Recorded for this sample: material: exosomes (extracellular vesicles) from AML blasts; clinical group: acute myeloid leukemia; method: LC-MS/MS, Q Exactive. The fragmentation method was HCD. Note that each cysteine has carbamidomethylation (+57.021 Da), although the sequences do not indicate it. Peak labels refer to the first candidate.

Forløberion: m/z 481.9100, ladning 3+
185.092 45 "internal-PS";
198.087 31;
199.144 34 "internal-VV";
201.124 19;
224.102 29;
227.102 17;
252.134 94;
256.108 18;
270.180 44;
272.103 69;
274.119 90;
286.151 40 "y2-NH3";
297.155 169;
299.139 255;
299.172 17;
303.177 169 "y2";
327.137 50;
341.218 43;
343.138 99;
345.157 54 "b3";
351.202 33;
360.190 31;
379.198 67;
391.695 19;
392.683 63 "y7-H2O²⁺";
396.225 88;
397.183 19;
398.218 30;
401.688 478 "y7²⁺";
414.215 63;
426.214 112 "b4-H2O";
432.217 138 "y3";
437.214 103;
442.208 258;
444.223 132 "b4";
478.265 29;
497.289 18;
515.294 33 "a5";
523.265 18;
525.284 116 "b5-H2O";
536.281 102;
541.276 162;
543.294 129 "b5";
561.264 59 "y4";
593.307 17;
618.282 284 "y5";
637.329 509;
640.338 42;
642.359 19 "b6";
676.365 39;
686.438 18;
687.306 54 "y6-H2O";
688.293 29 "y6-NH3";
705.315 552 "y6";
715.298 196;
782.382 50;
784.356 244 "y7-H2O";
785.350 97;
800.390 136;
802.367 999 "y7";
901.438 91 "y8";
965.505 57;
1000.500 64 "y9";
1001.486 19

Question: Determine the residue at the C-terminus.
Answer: R = arginine.

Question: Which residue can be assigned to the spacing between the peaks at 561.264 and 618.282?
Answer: The residue mass of glycine (G) is 57.021, which matches the gap of 57.018.

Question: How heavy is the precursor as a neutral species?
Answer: 1442.708 Da; that is (m/z − 1.00728) times 3.

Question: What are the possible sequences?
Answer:
#1 WASVVVPSGQ(+0.98)EQR, probability 0.98

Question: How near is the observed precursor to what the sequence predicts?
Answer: Against the calculated m/z of 481.9124, the error is -5.0 ppm.

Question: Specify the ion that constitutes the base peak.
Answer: What appears at m/z 802.367 is y7, namely the last 7 residues (PSGQEQR), charge 1+.

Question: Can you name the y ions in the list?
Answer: y2, y3, y4, y5, y6, y7, y8 and y9.